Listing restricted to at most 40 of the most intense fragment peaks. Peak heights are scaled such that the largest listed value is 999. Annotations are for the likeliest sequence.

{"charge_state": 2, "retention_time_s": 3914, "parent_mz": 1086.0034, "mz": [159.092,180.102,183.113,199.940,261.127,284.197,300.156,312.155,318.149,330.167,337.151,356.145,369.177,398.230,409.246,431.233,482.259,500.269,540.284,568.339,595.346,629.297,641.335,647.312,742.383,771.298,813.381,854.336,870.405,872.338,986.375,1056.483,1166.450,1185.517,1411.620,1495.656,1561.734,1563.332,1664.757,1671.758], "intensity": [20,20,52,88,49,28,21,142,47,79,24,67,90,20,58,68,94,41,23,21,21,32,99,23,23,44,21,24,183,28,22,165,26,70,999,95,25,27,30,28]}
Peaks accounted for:
- y3 +YVK, 409.246
- y4 +M, 540.284
- y5 +T, 641.335
- y7 +GD, 813.381
- y8 +G, 870.405
- y9 +W, 1056.483
- y10 +E, 1185.517
- y12 +PE, 1411.620
- y14 +LM[Oxidation], 1671.758
- b3 +LSE, 330.167
- b5 +LG, 500.269
- y15-CH4SO, 1664.757
- b2-H2O, 183.113
- b3-H2O, 312.155
- b5-H2O, 482.259
- b6-H2O, 595.346
- b7-H2O, 742.383
- internal LM[Oxidation], 261.127
- internal LGL, 284.197
- internal ELG, 300.156
- internal GLM[Oxidation], 318.149
- internal PEE, 356.145
- internal LGLM[Oxidation], 431.233
- W immonium, 159.092
Candidate sequences: {"LSELGLM[Oxidation]PEEWGGDTMYVK": 0.99}
PTMs: oxidation on M7 | Elemental formula: C96H147N21O32S2 | Calculated monoisotopic mass: 2169.9962 Da | Mass error: -1.8 ppm | Share of listed intensity explained: 80% | Cleavages seen: 10 of 18 | Protein: Translation initiation factor IF-2 (infB, A0AAE6IRQ9) | Position in protein: 505-523 | Residues the ladder does not order: L1-E3, L4-G5, L6-M7, P8-E9, G13-D14, Y17-K19

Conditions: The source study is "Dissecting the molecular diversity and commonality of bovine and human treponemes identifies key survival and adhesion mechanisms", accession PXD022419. Cell pellets lysed in SDS/DTT with heating and sonication, FASP digestion with trypsin, desalted; nanoLC on a 50 cm C18 column with a 90 min gradient; Q Exactive data-dependent top-10 HCD. Sample details: organism: Treponema phagedenis; material: cell pellet. Proteins were subjected to digestion with trypsin. Instrument of acquisition: Q Exactive.